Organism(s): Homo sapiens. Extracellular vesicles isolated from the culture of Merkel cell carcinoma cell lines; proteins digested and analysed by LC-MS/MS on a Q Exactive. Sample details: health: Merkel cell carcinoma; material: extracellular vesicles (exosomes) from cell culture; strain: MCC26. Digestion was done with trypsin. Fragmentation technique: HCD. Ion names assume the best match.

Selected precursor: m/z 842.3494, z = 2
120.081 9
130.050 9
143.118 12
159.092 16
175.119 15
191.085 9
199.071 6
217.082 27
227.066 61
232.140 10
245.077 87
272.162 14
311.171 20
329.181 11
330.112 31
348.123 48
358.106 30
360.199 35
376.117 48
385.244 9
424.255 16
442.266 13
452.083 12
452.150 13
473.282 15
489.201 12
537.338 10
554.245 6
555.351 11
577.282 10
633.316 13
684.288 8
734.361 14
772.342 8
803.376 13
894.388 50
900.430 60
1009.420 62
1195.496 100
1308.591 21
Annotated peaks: 1195.496: y10+ | 245.077: b2+ | 1009.420: y9+ | 227.066: b2-H2O+ | 894.388: y8+ | 376.117: b3+ | 348.123: a3+ | 360.199: y4+ | 358.106: b3-H2O+ | 217.082: a2+ | 1308.591: y11+ | 159.092: Imm-W | 473.282: y5+ | 175.119: y1+ | 734.361: y7+ | 633.316: y6+ | 489.201: b4+ | 232.140: y2+ | 130.050: a1+
Ranking: {"(+42.01)-DSMIWDC(+57.02)TC(+57.02)IGAGR": "very high"}
Elemental formula: C68H106N20O24S3
Calculated monoisotopic mass: 1682.6851 Da
Mass error: -0.5 ppm
Protein: Fibronectin (FN1, P02751)
Protein's organism: Homo sapiens
Observed mass: 1682.684 Da
Order not shown by the fragments: D1-S2, G11-A12